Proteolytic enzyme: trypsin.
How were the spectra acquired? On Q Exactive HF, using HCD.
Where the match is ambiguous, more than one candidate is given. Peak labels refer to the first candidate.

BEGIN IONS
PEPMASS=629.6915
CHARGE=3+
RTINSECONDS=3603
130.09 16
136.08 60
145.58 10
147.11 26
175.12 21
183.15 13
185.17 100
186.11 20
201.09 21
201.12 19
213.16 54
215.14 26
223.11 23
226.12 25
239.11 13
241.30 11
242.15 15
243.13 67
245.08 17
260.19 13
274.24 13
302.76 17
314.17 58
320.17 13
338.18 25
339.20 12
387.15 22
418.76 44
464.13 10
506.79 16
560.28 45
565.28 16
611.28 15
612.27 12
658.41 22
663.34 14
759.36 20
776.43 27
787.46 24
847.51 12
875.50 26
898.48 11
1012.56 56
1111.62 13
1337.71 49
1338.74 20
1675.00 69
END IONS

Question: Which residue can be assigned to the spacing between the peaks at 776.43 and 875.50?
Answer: The interval measures 99.07 and matches valine (V), residue mass 99.07.

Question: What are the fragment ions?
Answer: y1 (147.11), y2 (260.19), y6 (658.41), y7 (787.46), y9 (1012.56), y9^2+ (506.79), y10 (1111.62), y12 (1337.71), b2 (213.16), b7 (776.43), b8 (875.50), y1-NH3 (130.09), y8-NH3 (898.48), a2 (185.17), int. VTH-H2O (320.17), int. VTH (338.18)

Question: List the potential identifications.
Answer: VLVTHPEVPQEGIDLLK (99%)

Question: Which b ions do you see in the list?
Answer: b2, b7 and b8.

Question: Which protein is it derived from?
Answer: Glyoxylate reductase/hydroxypyruvate reductase (CG9331-RA, C6TP73), residues 54 to 70; it is shared, with other genes numbering 1.